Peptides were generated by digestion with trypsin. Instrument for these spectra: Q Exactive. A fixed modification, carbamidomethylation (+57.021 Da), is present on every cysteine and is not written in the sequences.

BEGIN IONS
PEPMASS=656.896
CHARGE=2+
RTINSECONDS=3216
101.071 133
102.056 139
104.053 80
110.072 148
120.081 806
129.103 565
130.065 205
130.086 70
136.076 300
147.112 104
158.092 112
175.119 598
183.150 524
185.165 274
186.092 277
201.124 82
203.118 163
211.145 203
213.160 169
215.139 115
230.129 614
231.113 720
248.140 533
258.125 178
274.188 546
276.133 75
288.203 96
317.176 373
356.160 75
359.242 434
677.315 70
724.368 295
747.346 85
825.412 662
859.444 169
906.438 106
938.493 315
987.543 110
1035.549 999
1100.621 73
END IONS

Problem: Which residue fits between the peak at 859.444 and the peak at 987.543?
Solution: The gap amounts to 128.099; the matching residue is lysine (K) at residue mass 128.095.

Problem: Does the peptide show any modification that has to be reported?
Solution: Negative.

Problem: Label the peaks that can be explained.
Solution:
y1+ +R: 175.119
y2+ +V: 274.188
y7+: 859.444
y8+ +K: 987.543
y9+ +I: 1100.621
b2+ +IV: 213.160
y1-NH3+: 158.092
a2+: 185.165
immonium E: 102.056

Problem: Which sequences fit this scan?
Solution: IVIKDIIEDVR
Probability: 99%
Further peaks fit a co-eluting peptide: QFPLTSYDIAR (2+, m/z 655.84): b2+ 276.133, y3+ 359.242, y7+ 825.412, y8+ 938.493, y9+ 1035.549